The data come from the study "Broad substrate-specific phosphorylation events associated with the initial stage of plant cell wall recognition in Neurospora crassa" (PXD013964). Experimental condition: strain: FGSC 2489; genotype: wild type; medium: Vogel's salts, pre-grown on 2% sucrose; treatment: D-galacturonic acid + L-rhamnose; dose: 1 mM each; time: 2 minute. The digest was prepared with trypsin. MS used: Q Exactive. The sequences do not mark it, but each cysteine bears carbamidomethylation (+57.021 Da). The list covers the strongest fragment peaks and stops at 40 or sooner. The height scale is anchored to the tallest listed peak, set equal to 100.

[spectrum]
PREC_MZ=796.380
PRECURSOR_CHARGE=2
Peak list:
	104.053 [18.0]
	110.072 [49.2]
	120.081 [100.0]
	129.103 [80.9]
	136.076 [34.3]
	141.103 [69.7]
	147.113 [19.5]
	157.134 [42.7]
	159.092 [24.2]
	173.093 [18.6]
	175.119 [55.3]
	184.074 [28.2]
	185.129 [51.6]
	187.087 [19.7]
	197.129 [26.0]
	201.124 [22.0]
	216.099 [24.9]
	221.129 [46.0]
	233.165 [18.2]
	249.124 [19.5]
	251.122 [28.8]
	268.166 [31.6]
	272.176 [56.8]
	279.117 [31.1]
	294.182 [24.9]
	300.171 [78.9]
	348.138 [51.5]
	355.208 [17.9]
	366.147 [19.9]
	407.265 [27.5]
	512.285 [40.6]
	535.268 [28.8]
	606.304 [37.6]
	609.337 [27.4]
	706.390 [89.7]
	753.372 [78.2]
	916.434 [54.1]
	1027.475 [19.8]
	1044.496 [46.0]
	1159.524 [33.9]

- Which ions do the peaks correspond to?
  y1 +R = 175.119, y4 +SCL = 535.268, y5 +A = 606.304, y6 +F = 753.372, y7 +Y = 916.434, y8 +Q = 1044.496, y9 +D = 1159.524, b2 +LA = 185.129, y8-NH3 = 1027.475, b3-H2O = 268.166, a2 = 157.134, Imm-F = 120.081, Imm-Y = 136.076

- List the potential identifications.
  - LATFDQYFASCLR (99%)

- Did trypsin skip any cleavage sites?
  Count: 0.

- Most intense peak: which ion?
  The identity of the m/z 120.081 peak is Imm-F: the immonium ion of phenylalanine.